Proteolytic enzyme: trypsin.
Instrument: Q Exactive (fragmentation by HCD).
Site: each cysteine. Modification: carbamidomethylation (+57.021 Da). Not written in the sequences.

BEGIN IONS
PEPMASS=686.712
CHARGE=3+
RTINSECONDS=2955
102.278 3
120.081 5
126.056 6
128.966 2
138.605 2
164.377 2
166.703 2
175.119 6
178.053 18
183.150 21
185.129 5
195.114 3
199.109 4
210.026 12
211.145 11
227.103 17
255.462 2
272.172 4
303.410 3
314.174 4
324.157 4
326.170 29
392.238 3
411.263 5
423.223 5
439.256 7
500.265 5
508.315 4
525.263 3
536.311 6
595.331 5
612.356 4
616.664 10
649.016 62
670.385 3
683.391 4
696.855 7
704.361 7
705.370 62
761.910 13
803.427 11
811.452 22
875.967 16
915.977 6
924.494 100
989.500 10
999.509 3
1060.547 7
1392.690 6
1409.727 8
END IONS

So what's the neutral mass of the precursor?
2057.114 Da; that is (m/z − 1.00728) times 3.

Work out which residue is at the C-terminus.
R, arginine.

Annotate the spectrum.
{"175.119": "y1 +R", "272.172": "y2 +P", "612.356": "y5 +PSR", "999.509": "y8 +NCL", "500.265": "y8^2", "1409.727": "y12", "705.370": "y12^2", "761.910": "y13^2 +I", "811.452": "y14^2 +V", "875.967": "y15^2 +E", "924.494": "y16^2 +P", "616.664": "y16^3", "649.016": "y17^3 +P", "211.145": "b2 +IP", "536.311": "b5 +PEV", "595.331": "y5-NH3", "1392.690": "y12-NH3", "696.855": "y12-NH3^2", "915.977": "y16-NH3^2", "183.150": "a2", "508.315": "a5", "185.129": "int(AL)", "195.114": "int(PP)", "199.109": "int(PE-CO)", "227.103": "int(PE)", "324.157": "int(PPE)", "326.170": "int(PEV)", "423.223": "int(PPEV)", "439.256": "int(PEVI)"}

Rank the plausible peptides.
IPPEVIPALENCLPSRPR
Confidence in the match: firm